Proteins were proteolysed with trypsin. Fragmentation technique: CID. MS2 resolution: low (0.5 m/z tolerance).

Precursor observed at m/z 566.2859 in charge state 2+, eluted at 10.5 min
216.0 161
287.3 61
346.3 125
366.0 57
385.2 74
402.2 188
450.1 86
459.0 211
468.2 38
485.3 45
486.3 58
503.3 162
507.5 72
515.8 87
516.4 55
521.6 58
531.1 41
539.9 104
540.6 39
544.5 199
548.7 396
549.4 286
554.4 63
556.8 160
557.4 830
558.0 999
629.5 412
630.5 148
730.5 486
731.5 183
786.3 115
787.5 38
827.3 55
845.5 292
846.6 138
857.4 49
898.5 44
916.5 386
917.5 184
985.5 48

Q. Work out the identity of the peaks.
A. 216.0 b2; 287.3 b3; 346.3 y3; 366.0 y7++; 385.2 b4-NH3; 402.2 b4; 459.0 y9++; 485.3 b5-H2O; 486.3 b5-NH3; 503.3 b5; 515.8 y10++; 557.4 precursor-H2O++; 629.5 y6; 630.5 y6 isotope; 730.5 y7; 731.5 y7 isotope; 786.3 b8; 787.5 b8 isotope; 845.5 y8; 846.6 y8 isotope; 857.4 b9; 898.5 y9-H2O; 916.5 y9; 917.5 y9 isotope; 985.5 b10

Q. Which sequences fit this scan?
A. {"TNADTPADAKK": "99%"}

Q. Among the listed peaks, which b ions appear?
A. b2, b3, b4, b5, b8, b9 and b10.

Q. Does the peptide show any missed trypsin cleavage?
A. 1 missed: after K10.

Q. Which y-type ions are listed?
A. y3, y6, y7, y8, y9 and y10.

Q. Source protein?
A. Pyruvate, phosphate dikinase (SAMN02745229_00955, A0A1M5W8Z3, Butyrivibrio fibrisolvens), residues 541 to 551; the same sequence is also encoded elsewhere (other genes: 1).